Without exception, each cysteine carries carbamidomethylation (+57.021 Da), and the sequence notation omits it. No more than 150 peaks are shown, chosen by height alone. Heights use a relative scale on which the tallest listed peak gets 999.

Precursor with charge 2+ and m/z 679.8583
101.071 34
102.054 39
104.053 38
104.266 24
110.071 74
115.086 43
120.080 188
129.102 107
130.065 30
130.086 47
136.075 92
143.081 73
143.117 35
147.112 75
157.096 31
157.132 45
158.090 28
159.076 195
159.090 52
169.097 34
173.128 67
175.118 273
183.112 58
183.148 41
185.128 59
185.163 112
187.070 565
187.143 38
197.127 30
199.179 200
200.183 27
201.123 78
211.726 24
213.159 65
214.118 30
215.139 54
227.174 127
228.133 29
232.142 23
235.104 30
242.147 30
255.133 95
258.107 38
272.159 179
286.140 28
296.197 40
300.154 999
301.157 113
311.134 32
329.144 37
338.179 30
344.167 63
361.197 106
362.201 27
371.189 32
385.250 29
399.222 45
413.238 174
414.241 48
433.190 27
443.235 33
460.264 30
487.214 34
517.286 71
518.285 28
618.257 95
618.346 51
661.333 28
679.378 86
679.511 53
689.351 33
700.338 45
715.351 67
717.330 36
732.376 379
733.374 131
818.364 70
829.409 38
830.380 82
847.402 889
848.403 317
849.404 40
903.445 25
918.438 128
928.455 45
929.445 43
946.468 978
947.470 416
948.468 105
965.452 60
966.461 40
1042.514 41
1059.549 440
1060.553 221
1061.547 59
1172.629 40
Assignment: DALLVDNTGVWR
Match confidence: 0.99
Mods: none
Theoretical neutral mass: 1357.6990 Da
Error: +2.2 ppm
Explained intensity: 75%
Backbone bonds with an ion: 9 of 11
Measured neutral mass: 1357.702 Da
Ion assignments: 129.102 internal GV-CO | 157.096 internal GV | 157.132 internal AL-CO | 158.090 y1-NH3 | 159.076 a2 | 159.090 imm W | 175.118 y1 | 185.128 internal AL | 185.163 internal LV-CO | 187.070 b2 | 199.179 internal LL-CO | 200.183 internal LL-CO isotope | 213.159 internal LV | 227.174 internal LL | 272.159 a3 | 300.154 b3 | 301.157 b3 isotope | 329.144 internal VDN | 344.167 y2-NH3 | 361.197 y2 | 362.201 y2 isotope | 413.238 b4 | 414.241 b4 isotope | 443.235 y3-NH3 | 460.264 y3 | 517.286 y4 | 518.285 y4 isotope | 715.351 y6-NH3 | 732.376 y6 | 733.374 y6 isotope | 830.380 y7-NH3 | 847.402 y7 | 848.403 y7 isotope | 849.404 y7 2nd isotope | 928.455 y8-H2O | 929.445 y8-NH3 | 946.468 y8 | 947.470 y8 isotope | 948.468 y8 2nd isotope | 1059.549 y9 | 1060.553 y9 isotope | 1061.547 y9 2nd isotope | 1172.629 y10

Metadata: enzyme=trypsin. Acquired on Q Exactive HF-X.